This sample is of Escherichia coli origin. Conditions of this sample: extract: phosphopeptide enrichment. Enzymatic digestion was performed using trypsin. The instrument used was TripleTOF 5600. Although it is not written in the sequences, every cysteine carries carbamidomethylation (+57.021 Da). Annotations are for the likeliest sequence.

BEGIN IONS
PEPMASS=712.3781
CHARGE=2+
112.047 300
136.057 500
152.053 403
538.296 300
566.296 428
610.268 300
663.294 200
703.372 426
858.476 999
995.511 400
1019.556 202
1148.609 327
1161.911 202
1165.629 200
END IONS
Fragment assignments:
| m/z | ion |
|---|---|
| 995.511 | y8 |
| 566.296 | b5 |
| 1019.556 | b9 |
| 1148.609 | b10 |
| 538.296 | a5 |
| 703.372 | precursor-H2O²⁺ |
Proposed sequence: VTVEHPDKLEEK (very likely, 90%)
Formula: C62H102N16O22 | Calculated monoisotopic mass: 1422.7355 Da | Precursor error: +4.3 ppm | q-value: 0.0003 | Protein's organism: Escherichia coli | Observed mass: 1422.742 Da | Residues the ladder does not order: V1-E4, P6-L9, E11-K12